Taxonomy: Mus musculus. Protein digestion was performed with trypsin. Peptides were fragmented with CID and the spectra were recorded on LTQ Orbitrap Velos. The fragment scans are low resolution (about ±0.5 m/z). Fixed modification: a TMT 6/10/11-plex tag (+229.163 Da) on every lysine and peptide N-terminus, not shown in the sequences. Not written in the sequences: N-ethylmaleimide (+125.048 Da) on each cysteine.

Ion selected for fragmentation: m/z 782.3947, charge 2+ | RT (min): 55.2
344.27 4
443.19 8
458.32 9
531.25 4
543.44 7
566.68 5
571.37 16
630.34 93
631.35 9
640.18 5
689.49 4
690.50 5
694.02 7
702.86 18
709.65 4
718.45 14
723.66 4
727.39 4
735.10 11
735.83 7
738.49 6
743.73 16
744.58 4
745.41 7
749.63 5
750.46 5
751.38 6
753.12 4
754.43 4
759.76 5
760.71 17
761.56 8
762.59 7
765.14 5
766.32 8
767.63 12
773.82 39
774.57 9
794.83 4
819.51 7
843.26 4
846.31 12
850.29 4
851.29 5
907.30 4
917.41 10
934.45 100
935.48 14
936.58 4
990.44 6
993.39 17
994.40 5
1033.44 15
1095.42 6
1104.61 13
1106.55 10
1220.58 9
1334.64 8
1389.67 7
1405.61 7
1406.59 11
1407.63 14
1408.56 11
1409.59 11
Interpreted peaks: b1 at 344.27 | y3-NH3 at 443.19 | b2 at 458.32 | y4 at 531.25 | a3 at 543.44 | b3 at 571.37 | y5 at 630.34 | y5 isotope at 631.35 | a4 at 690.50 | b4 at 718.45 | y6-H2O at 727.39 | y6 at 745.41 | prec-H2O^2+ at 773.82 | b5 at 819.51 | y7 at 846.31 | b6-NH3 at 917.41 | b6 at 934.45 | b6 isotope at 935.48 | y8 at 993.39 | y8 isotope at 994.40 | b7 at 1033.44 | b8 at 1104.61 | y9 at 1106.55 | y10 at 1220.58 | b10 at 1389.67
Proposed peptide: NNLFTDVACGR
Confidence in the match: 99%
Theoretical neutral mass: 1562.7714 Da
Intensity explained: 61%
Source protein: Mitogen-activated protein kinase-binding protein 1 (Mapkbp1, Q6NS57)
Precursor neutral mass: 1562.775 Da
Stretches of unproven order: C9-G10